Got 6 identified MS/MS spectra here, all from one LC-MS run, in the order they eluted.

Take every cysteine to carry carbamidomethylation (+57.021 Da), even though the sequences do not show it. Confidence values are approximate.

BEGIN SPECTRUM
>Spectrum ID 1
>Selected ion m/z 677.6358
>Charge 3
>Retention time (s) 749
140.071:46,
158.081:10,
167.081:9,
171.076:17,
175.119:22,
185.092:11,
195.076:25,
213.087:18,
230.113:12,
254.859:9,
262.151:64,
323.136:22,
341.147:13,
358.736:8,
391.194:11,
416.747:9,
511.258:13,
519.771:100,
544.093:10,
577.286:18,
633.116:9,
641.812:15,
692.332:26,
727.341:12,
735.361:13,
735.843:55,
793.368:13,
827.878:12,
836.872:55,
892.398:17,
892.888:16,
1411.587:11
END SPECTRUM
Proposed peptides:
  ETQSDSTEDFRSKEESR 99%
Explained peaks:
y8²⁺	519.771
y2	262.151
y14²⁺	836.872
y12²⁺	735.843
y11²⁺	692.332
y1	175.119
y9²⁺	577.286
b2-H2O	213.087
y15-NH3²⁺	892.398
y10²⁺	641.812
y6	735.361
b3-H2O	341.147
y8-NH3²⁺	511.258
y13²⁺	793.368
y14-H2O²⁺	827.878
y12-NH3²⁺	727.341
internal TQ	230.113
y3	391.194

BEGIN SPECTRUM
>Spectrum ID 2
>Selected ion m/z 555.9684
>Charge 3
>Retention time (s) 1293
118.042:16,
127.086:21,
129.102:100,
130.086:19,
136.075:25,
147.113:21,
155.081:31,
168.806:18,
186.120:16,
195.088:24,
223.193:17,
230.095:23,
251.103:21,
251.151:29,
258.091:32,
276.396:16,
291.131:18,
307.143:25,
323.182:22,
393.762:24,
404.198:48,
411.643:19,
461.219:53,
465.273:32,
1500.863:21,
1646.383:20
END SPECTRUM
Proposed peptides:
  KGHKLHLDYIGPCK 99%
Explained peaks:
y1-H2O	129.102
y4	461.219
y3	404.198
b8²⁺	465.273
immonium Y	136.075
y2	307.143
b3	323.182
y1	147.113
y1-NH3	130.086
b2	186.120

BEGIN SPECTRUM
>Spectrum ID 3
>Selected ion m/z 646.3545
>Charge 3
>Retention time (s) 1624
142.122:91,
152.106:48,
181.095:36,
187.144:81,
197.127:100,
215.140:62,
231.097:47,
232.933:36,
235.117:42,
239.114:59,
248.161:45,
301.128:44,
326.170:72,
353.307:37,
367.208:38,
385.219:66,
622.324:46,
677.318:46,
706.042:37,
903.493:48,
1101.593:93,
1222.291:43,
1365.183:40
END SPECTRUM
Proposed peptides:
  LTEIKNHPTLIEYHTK 90%
Explained peaks:
b2-H2O	197.127
y9	1101.593
a2	187.144
b3-H2O	326.170
y3	385.219
b2	215.140
internal HT	239.114
y7	903.493
internal TE	231.097
y5	677.318
y2	248.161
internal YH	301.128
internal HP	235.117
y3-H2O	367.208

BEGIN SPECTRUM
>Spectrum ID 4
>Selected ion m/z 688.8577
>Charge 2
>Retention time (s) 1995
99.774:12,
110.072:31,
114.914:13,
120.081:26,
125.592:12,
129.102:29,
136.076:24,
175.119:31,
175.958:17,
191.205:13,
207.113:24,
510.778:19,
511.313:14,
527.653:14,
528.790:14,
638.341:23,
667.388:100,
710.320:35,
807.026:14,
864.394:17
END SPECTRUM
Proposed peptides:
  AYGFRDPGPQLR 90%
Explained peaks:
y6	667.388
b6	710.320
y1	175.119
immonium F	120.081
immonium Y	136.076
a2	207.113
b8	864.394

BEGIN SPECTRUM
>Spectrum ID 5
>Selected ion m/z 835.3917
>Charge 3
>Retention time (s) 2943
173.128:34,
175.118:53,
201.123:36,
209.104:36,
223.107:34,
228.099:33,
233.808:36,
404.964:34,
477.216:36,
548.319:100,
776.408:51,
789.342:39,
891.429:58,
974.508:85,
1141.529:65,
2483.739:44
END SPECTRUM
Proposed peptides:
  AIRFLGSNDEEMSYDNNPYIR 90%
Explained peaks:
y4	548.319
b9	974.508
y9	1141.529
y7	891.429
y1	175.118
y6	776.408

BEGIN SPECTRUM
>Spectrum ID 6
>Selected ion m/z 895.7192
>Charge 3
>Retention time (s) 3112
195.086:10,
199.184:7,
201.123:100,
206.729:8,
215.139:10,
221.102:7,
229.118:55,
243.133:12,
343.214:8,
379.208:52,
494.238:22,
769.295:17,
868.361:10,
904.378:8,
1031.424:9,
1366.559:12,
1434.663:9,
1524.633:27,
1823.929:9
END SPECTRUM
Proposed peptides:
  DLIESSSYEHGTTFSYVCDDGFR 90%
Explained peaks:
a2	201.123
b2	229.118
y3	379.208
y13	1524.633
y4	494.238
y6	769.295
y11	1366.559
internal IE	243.133
y7	868.361
internal IE-CO	215.139
internal HG	195.086
y8	1031.424

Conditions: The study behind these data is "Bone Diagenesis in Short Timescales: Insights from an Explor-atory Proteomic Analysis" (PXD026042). Organism of origin: Rattus rattus. Bone decalcified in 10% formic acid; the insoluble pellet was extracted with guanidine hydrochloride, buffer-exchanged, reduced, alkylated, trypsin-digested and C18-desalted; nanoLC-MS/MS on a Q Exactive Plus with a top-10 DDA method. Experimental condition: material: limb bone; extract: acid-insoluble guanidine hydrochloride extract. Protein digestion was performed with trypsin.